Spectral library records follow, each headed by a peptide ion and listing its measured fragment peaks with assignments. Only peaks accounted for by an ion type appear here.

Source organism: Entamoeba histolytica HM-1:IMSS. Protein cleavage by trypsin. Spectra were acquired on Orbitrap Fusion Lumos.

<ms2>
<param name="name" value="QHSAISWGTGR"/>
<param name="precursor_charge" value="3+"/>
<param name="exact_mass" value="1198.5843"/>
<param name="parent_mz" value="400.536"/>
<masses>158.092 159.092 175.119 232.141 249.099 280.135 312.662 390.210 406.183 407.165 576.290 663.319</masses>
<heights>18 89 100 14 16 18 16 100 14 14 30 14</heights>
<assignment>"y1-NH3" "imm(W)" "y1" "y2" "b2-NH3" "y5-NH3^2" "b6^2" "y4" "b4-H2O" "b4-NH3" "y5" "y6"</assignment>
</ms2>
Estimated confidence: 99%

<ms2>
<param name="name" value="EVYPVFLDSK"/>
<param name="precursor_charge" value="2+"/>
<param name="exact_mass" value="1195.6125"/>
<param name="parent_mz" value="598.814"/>
<masses>129.102 136.076 147.113 169.133 197.129 201.124 211.108 229.118 234.145 261.124 261.158 344.197 349.171 403.227 462.259 572.307 609.324 708.390 805.444 968.505</masses>
<heights>20 100 15 22 20 63 10 26 25 7 6 12 10 18 11 15 33 15 50 16</heights>
<assignment>"y1-H2O" "imm(Y)" "y1" "internal PV-CO" "internal PV" "a2" "b2-H2O" "b2" "y2" "internal YP" "internal FL" "internal PVF" "y3" "y7^2" "y4" "internal PVFLD" "y5" "y6" "y7" "y8"</assignment>
</ms2>
Estimated confidence: 99%